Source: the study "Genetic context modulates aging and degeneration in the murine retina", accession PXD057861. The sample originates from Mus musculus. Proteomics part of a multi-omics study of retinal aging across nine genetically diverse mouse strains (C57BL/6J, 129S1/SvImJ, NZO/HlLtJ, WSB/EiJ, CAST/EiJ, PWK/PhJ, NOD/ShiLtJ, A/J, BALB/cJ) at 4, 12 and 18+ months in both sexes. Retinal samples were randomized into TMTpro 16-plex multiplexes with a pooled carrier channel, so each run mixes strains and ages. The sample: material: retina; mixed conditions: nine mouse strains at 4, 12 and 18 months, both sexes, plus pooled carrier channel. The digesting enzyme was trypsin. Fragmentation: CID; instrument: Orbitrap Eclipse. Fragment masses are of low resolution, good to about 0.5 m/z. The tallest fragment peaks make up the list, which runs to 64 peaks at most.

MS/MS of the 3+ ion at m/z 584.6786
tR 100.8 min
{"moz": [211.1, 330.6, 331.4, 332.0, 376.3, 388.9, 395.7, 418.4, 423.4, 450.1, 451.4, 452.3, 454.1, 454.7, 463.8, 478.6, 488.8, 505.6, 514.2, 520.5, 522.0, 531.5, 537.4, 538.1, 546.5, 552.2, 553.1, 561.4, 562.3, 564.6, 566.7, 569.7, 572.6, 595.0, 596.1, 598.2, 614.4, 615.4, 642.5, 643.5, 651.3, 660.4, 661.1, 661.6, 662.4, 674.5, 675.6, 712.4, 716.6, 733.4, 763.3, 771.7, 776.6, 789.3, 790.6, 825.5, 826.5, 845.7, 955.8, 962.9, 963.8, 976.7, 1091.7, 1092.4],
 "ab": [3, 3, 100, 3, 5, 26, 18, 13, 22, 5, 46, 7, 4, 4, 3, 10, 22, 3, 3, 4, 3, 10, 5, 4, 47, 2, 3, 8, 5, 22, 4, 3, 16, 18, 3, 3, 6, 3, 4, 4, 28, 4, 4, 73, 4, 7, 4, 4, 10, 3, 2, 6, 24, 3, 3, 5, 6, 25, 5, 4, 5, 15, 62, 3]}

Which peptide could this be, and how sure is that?
1. [+304.2071]-LLGQEMDPLK[+304.2071], 99%

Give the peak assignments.
331.4: y3++
388.9: y4++
418.4: b1
423.4: b5++
451.4: y1
452.3: y1 M+1
488.8: b6++
531.5: b2
537.4: b7-H2O++
546.5: b7++ or y2-H2O
564.6: y2
595.0: b8++
643.5: y3-H2O
651.3: b9++
661.6: y3
716.6: b4
776.6: y4
845.7: b5
976.7: b6
1091.7: b7

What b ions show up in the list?
b1, b2, b4, b5, b6, b7, b8 and b9.

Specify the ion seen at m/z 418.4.
m/z 418.4 corresponds to b1, i.e. the first residue (L), charge 1+.

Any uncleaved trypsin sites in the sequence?
No missed cleavages.

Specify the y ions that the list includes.
y1, y2, y3 and y4.